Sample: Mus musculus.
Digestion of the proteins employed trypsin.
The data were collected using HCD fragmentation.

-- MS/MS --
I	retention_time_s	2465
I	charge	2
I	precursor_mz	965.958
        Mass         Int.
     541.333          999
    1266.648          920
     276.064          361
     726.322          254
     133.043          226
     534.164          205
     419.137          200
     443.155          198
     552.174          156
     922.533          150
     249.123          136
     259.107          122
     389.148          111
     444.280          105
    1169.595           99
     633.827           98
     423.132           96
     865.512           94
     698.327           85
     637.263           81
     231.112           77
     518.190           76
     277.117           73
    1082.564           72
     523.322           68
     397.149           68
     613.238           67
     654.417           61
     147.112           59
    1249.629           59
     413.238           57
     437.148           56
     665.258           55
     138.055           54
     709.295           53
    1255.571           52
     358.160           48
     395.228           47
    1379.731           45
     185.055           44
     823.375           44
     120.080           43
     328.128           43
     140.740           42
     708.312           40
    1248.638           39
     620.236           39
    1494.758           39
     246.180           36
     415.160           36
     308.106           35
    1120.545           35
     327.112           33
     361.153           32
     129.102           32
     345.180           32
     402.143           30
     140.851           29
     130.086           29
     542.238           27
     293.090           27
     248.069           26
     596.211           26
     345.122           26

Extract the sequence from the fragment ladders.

For precursor m/z 965.958 and charge 2+: neutral mass 1929.901 Da.

The y ions, taken from the C-terminus, build up from water plus a proton (19.018):
y1 147.112: +128.094 = K
y2 246.180: +99.068 = V
y4 444.280: +198.100 = possibly P + T
y5 541.333: +97.053 = P
y6 654.417: +113.084 = L/I
y8 865.512: +211.095 = possibly N + P
y9 922.533: +57.021 = G
y10 1082.564: +160.031 = C(+57.02)
y11 1169.595: +87.031 = S
y12 1266.648: +97.053 = P
y13 1379.731: +113.083 = L/I
y14 1494.758: +115.027 = D
Last y ion to whole peptide (MH+): 436.15 = unidentified residues

Reading the b ions from the N-terminus, with a proton (1.007) as the start:
b2 277.117: +276.110 = possibly E + F
b3 437.148: +160.031 = C(+57.02)
b4 552.174: +115.026 = D
b5 665.258: +113.084 = L/I

Together the steps give <276.110>C[Carbamidomethyl]DLPSC[Carbamidomethyl]G<211.095>LP<198.100>VK, with each open stretch written as its mass. Leu and Ile weigh the same, so both are written L.

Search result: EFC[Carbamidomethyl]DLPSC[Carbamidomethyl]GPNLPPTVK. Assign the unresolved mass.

EF weighs 276.111, for the gap of 276.110.
PN weighs 211.096, for the gap of 211.095.
PT weighs 198.100, for the gap of 198.100.
Its calculated mass is 1929.896 Da, and the precursor gives 1929.901.

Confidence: very strong
What each peak is:
y(5)	541.333
y(12)	1266.648
internal-C[Carbamidomethyl]D	276.064
immonium C(cam)	133.043
b(4)-H2O	534.164
b(3)-H2O	419.137
b(4)	552.174
y(9)	922.533
a(2)	249.123
b(2)-H2O	259.107
internal-C[Carbamidomethyl]DL	389.148
y(4)	444.280
y(11)	1169.595
y(12)^2+	633.827
internal-FC[Carbamidomethyl]D	423.132
y(8)	865.512
a(5)	637.263
b(2)	277.117
y(10)	1082.564
y(5)-H2O	523.322
internal-PSC[Carbamidomethyl]GPN	613.238
y(6)	654.417
y(1)	147.112
y(12)-NH3	1249.629
b(3)	437.148
b(5)	665.258
internal-PPTV	395.228
y(13)	1379.731
immonium F	120.080
y(12)-H2O	1248.638
y(14)	1494.758
y(2)	246.180
internal-FC[Carbamidomethyl]	308.106
internal-PSC[Carbamidomethyl]-H2O	327.112
y(1)-H2O	129.102
internal-PSC[Carbamidomethyl]G	402.143
y(1)-NH3	130.086
internal-SC[Carbamidomethyl]	248.069
internal-PSC[Carbamidomethyl]	345.122